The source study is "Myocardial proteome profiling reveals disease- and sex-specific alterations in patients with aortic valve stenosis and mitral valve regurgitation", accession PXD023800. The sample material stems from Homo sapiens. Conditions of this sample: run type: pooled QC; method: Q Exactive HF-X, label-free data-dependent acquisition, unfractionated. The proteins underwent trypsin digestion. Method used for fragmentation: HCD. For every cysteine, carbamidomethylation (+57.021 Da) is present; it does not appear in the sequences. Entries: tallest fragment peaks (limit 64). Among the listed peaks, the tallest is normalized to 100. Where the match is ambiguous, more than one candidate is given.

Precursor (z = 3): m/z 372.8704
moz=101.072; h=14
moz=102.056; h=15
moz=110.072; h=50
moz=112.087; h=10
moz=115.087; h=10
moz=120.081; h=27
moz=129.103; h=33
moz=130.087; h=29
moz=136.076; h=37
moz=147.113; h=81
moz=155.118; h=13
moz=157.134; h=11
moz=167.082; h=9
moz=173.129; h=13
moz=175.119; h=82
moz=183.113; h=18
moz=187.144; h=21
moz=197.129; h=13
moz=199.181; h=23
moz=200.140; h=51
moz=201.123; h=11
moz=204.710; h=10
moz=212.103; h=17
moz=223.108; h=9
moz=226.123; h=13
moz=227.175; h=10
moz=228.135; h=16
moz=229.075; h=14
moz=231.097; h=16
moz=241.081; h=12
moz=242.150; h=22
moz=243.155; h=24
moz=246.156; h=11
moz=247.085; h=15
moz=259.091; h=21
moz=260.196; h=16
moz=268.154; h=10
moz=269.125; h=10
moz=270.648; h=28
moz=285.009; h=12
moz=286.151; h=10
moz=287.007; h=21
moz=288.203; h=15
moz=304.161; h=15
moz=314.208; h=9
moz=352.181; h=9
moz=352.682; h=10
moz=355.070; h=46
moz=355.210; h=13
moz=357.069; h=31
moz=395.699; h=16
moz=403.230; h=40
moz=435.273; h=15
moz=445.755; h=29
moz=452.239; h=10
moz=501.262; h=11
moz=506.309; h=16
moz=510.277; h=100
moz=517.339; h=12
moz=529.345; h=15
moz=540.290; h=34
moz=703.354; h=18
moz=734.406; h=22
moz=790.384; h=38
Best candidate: PERPMAFLR
ID confidence: 99%
Mods: none
Molecular formula: C50H81N15O12S
Intensity explained: 24%
Bonds covered: 7 of 8
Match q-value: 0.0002
Protein: cAMP-dependent protein kinase type I-alpha regulatory subunit (PRKAR1A, P10644)
Protein positions: 43-51
Taxon: Homo sapiens
Precursor neutral mass: 1115.589 Da
Order taken from the database: P4-M5
Fragment assignments: 175.119 -> y1, 288.203 -> y2, 435.273 -> y3, 506.309 -> y4, 734.406 -> y6, 445.755 -> y7²⁺, 510.277 -> y8²⁺, 355.210 -> a3, 102.056 -> immonium E, 112.087 -> immonium R-NH3, 120.081 -> immonium F